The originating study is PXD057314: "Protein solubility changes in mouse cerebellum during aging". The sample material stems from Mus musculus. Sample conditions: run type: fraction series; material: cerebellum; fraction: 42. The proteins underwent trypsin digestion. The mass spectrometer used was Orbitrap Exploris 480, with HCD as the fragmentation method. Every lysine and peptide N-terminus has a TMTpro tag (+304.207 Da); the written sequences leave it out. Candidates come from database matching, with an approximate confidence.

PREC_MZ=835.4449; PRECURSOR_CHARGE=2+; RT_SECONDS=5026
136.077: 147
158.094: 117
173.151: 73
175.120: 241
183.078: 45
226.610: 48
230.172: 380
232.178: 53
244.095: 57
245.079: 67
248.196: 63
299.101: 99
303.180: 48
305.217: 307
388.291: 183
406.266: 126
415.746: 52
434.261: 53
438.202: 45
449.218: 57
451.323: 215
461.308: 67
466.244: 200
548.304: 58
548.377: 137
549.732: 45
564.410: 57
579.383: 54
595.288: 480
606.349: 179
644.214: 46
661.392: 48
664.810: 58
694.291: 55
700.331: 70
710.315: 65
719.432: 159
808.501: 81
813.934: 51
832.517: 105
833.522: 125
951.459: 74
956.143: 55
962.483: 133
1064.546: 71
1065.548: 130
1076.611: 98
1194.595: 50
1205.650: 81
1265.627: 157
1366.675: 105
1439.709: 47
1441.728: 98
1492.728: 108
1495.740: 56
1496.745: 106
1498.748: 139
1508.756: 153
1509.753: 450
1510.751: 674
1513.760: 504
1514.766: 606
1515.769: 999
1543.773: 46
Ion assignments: y1 +R 175.12; y3 +AG 303.18; y4 +Y 466.24; y5 +E 595.29; y6 +D 710.32; y8 +LQ 951.46; y9 +L 1064.55; b1 +T 406.27; b3 +AE 606.35; b4 +L 719.43; b5 +L 832.52; y1-17 158.09; y4-17 449.22; immonium Y 136.08; intact tag 305.22
Shortlist:
* TAELLQDEYAGR | 99%
Modifications: only the fixed ones | Chemical formula: C66[13C]7H117N17[15N]2O25 | Monoisotopic mass: 1668.8644 Da | Matched intensity: 25% | Bonds covered: 9 of 11 | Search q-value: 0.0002 | Measured neutral mass: 1668.875 Da | Residues the ladder does not order: A2-E3, A10-G11